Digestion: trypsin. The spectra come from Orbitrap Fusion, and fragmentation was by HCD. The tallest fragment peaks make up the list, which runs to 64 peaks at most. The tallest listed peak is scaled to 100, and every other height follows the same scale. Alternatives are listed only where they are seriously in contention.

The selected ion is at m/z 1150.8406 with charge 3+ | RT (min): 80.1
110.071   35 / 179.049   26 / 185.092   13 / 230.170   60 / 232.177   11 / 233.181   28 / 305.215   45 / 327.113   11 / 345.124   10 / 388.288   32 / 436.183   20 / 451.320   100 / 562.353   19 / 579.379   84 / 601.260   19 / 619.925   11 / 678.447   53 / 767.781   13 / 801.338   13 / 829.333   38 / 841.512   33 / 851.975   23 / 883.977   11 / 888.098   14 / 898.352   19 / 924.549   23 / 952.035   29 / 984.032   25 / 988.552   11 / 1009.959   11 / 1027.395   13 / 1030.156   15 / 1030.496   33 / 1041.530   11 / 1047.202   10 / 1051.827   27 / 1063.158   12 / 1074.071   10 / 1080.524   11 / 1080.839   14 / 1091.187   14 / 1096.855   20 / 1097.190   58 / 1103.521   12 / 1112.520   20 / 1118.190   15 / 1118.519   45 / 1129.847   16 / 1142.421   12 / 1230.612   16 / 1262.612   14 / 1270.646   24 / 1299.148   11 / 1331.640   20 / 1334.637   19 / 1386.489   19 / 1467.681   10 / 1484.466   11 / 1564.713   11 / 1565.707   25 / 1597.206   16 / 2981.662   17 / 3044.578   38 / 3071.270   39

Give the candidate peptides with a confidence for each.
(ac)-ASPSC(cam)FHS(ph)EDEDSLK(tmtpro)GC(cam)EM(ox)YVQK(tmtpro) - good, 90% / (ac)-AS(ph)PSC(cam)FHSEDEDSLK(tmtpro)GC(cam)EM(ox)YVQK(tmtpro) - speculative, 5%
The site of the modification is ambiguous.

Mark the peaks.
110.071 [immonium H], 305.215 [tag ion], 327.113 [int(PSC(cam)-H2O)], 345.124 [int(PSC(cam))], 451.320 [y1], 562.353 [y2-NH3], 579.379 [y2], 678.447 [y3], 801.338 [a7], 829.333 [b7], 841.512 [y4], 851.975 [y9-CH4SO++], 883.977 [y9++], 898.352 [b8-H3PO4], 924.549 [y5-CH4SO], 952.035 [y11-CH4SO++], 984.032 [y11++], 988.552 [y5], 1009.959 [b15-H3PO4++], 1027.395 [b9-H3PO4], 1118.190 [p-H3PO4+++], 1118.519 [p-H3PO4+++ M+1], 1142.421 [b10-H3PO4], 1262.612 [y16-H3PO4++], 1270.646 [y8-CH4SO], 1334.637 [y8], 1386.489 [b12-H3PO4], 1484.466 [b12]

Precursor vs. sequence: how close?
Against the calculated m/z of 1150.8443, the error is -3.3 ppm.